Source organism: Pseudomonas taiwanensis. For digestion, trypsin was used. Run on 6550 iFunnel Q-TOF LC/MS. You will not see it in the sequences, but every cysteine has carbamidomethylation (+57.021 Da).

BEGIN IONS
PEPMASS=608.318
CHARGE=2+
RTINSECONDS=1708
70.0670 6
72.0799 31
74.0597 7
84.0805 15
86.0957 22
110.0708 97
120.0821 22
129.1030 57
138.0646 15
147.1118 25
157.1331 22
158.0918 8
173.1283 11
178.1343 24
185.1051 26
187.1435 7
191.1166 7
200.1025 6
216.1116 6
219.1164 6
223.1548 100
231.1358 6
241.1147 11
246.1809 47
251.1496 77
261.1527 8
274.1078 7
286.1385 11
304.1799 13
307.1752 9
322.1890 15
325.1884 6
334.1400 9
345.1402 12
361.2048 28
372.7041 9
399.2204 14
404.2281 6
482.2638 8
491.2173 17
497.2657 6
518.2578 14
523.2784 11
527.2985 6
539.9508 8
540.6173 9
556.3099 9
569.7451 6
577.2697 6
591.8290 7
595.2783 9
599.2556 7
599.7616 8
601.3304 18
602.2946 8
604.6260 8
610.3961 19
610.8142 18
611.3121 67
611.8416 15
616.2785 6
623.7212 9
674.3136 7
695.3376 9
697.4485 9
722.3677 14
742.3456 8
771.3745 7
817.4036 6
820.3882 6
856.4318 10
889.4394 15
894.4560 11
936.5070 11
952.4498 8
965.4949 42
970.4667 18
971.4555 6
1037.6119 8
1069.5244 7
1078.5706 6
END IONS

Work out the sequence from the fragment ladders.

The precursor at m/z 608.318 with charge 2+ has a neutral mass of 1214.621 Da.

Series: y; read from: C-terminus; start: water plus a proton (19.018):
y1 147.1118: +128.0940 = K
y2 246.1809: +99.0691 = V
y3 361.2048: +115.0239 = D
y? 894.4560: +533.2512 = a gap of unknown composition
y? 965.4949: +71.0389 = A
y? 1078.5706: +113.0757 = L/I
Gap between the last y ion and the whole peptide (MH+): 137.06 = H

From a start of one proton (1.007), the b ions read from the N-terminal end:
b2 251.1496: +250.1423 = a gap (could be H + L/I, in either order)
b3 322.1890: +71.0394 = A
b? 595.2783: +273.0893 = a gap of unknown composition
b? 742.3456: +147.0673 = F
b? 970.4667: +228.1211 = a gap (could be D + L/I, or E + V, in either order)
b? 1069.5244: +99.0577 = V
Last b -> MH+ - H2O (whole peptide): 128.09 = K

From b 742.3456, y 361.2048 and the neutral mass: 113.09 = L/I

The steps fix HLA[273.0893]FLDVK, where a mass stands for residues that they leave open. L stands for leucine or isoleucine, which have the same mass.

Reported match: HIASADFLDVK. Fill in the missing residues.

- SAD: calculated 273.096, observed 273.0893
Its calculated mass is 1214.630 Da, and the precursor gives 1214.621.

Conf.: almost certain
Ions assigned:
- 72.0799: imm(V)
- 84.0805: imm(K-NH3)
- 86.0957: imm(L/I)
- 110.0708: imm(H)
- 120.0821: imm(F)
- 129.1030: y1-H2O
- 147.1118: y1
- 223.1548: a2
- 246.1809: y2
- 251.1496: b2
- 304.1799: b3-H2O
- 322.1890: b3
- 334.1400: internal-ADF
- 345.1402: internal-ASAD
- 361.2048: y3
- 577.2697: b6-H2O
- 595.2783: b6
- 742.3456: b7
- 894.4560: y8
- 952.4498: b9-H2O
- 965.4949: y9
- 970.4667: b9
- 1069.5244: b10
- 1078.5706: y10